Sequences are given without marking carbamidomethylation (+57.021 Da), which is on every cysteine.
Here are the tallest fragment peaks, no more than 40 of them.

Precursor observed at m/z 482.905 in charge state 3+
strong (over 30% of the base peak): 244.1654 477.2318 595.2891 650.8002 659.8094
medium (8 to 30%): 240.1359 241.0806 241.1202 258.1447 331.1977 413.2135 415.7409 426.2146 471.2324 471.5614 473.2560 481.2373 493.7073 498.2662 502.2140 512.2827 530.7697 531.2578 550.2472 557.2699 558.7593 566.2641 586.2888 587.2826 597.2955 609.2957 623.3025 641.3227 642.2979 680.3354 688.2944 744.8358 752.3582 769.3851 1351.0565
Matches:
- KEEDDTERLPSK, probability 0.99
Chemical formula: C59H99N17O25
Backbone bonds with an ion: 7 of 11
Neutral mass: 1445.693 Da
Order taken from the database: T6-L9, P10-S11
Peak annotations: 240.1359: b2-H2O, 241.1202: b2-NH3, 258.1447: b2, 331.1977: y3, 415.7409: y7++, 473.2560: y8++, 477.2318: precursor-NH3+++, 493.7073: b8-NH3++, 502.2140: b4, 530.7697: y9++, 550.2472: b9-NH3++, 558.7593: b9++, 586.2888: y10-H2O++, 595.2891: y10++, 642.2979: b11-NH3++, 650.8002: b11++, 659.8094: y11++

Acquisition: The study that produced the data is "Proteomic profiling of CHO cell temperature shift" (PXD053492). The sample was taken from Cricetulus griseus. Sample conditions: strain: CHO-K1 (monoclonal antibody producing); material: cells; medium: SFM-II; treatment: temperature shift to 31 °C. The peptides come from proteins digested with trypsin. The instrument in this experiment was Orbitrap Eclipse; ions were fragmented by HCD.